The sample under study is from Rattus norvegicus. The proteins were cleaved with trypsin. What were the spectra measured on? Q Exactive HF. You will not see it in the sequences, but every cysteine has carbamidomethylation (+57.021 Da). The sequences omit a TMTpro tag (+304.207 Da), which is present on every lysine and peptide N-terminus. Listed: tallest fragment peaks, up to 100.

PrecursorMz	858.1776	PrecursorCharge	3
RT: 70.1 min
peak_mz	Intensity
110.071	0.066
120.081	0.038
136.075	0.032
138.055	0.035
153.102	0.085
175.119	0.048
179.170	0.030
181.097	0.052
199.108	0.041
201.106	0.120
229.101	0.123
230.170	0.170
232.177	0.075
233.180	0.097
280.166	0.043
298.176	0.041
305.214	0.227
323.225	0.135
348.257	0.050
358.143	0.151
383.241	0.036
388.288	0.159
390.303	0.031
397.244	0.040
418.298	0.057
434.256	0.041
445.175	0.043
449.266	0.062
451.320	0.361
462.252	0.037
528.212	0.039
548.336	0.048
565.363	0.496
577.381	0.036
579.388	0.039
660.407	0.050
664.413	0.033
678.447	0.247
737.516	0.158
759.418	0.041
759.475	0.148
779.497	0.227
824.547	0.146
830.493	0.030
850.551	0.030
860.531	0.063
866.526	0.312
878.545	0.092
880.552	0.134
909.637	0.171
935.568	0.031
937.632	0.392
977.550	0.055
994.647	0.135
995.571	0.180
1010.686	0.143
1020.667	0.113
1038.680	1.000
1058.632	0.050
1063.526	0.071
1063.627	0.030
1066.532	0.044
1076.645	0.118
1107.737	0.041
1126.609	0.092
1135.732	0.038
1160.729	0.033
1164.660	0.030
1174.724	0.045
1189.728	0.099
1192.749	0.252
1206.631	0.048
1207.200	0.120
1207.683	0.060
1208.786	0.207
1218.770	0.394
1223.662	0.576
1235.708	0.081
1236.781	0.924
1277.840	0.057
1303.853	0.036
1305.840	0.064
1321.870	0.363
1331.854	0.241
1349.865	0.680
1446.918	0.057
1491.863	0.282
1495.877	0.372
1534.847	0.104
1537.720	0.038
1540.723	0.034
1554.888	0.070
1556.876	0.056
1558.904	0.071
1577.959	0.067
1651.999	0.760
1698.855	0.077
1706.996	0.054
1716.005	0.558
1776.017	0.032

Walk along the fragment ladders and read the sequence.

The precursor, m/z 858.1776 with charge state 3+, has neutral mass 2571.511 Da.

y ions in order from the C-terminus, measured from water plus a proton (19.018):
y1 451.320: +432.302 = K(+304.21)
y2 565.363: +114.043 = N
y3 678.447: +113.084 = L/I
y4 779.497: +101.050 = T
y5 866.526: +87.029 = S
y6 995.571: +129.045 = E
y7 1126.609: +131.038 = M
y8 1223.662: +97.053 = P
y? 1534.847: +311.185 = an unread stretch
Mass difference, last y ion to MH+: 1037.67 = an unread stretch

b ladder, starting at 1.007 for a proton, read from the N-terminus:
b1 737.516: +736.509 = K(+304.21) with the terminal +304.21
b2 824.547: +87.031 = S
b3 937.632: +113.085 = L/I
b4 1038.680: +101.048 = T
b5 1135.732: +97.052 = P
b6 1236.781: +101.049 = T
b7 1349.865: +113.084 = L/I
b8 1446.918: +97.053 = P
b9 1577.959: +131.041 = M
b10 1706.996: +129.037 = E

The matched peptide reads KSLTPTLPMESTLNK and has a calculated mass of 2571.513 Da. Telling L from I takes more than these masses.

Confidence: 99%
Annotation: 451.320: y1 +K, 565.363: y2 +N, 678.447: y3 +L, 779.497: y4 +T, 866.526: y5 +S, 995.571: y6 +E, 1126.609: y7 +M, 1223.662: y8 +P, 1534.847: y11 +PTL, 737.516: b1 +K, 824.547: b2 +S, 937.632: b3 +L, 1038.680: b4 +T, 1135.732: b5 +P, 1236.781: b6 +T, 1349.865: b7 +L, 1446.918: b8 +P, 1577.959: b9 +M, 1706.996: b10 +E, 548.336: y2-NH3, 977.550: y6-H2O, 1206.631: y8-NH3, 759.418: y11-NH3++, 1020.667: b4-H2O, 1218.770: b6-H2O, 1331.854: b7-H2O, 1776.017: b11-H2O, 909.637: a3, 1010.686: a4, 1107.737: a5, 1208.786: a6, 1321.870: a7, 181.097: TP-H2O internal, 199.108: TP internal, 201.106: PM-CO internal, 229.101: PM internal, 358.143: PME internal, 445.175: PMES internal, 305.214: intact tag